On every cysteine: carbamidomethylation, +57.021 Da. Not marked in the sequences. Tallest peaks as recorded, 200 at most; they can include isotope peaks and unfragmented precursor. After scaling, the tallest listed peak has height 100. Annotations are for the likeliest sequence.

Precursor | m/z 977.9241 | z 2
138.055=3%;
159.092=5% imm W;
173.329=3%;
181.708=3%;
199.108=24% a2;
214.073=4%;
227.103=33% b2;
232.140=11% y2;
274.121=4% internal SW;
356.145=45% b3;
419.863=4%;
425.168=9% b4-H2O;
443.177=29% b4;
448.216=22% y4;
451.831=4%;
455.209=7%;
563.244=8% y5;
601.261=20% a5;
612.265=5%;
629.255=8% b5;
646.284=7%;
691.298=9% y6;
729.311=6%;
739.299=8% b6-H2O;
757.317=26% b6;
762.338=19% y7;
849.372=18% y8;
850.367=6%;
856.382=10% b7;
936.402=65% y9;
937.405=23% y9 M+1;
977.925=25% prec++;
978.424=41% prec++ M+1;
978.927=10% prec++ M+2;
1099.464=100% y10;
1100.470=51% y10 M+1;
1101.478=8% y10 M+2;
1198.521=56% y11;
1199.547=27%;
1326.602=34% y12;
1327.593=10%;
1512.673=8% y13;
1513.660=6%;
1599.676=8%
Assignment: PEESWQVYSSAQDSEGR (prob. 99%)
Chemical formula: C82H119N23O33
Calculated monoisotopic mass: 1953.8341 Da
Backbone bonds with an ion: 13 of 16
Protein match: Noelin (OLFM1, Q99784)
Location: 56-72
Species: Homo sapiens
Precursor neutral mass: 1953.834 Da

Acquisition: Sample source (organism): Homo sapiens. The spectra were recorded with HCD fragmentation.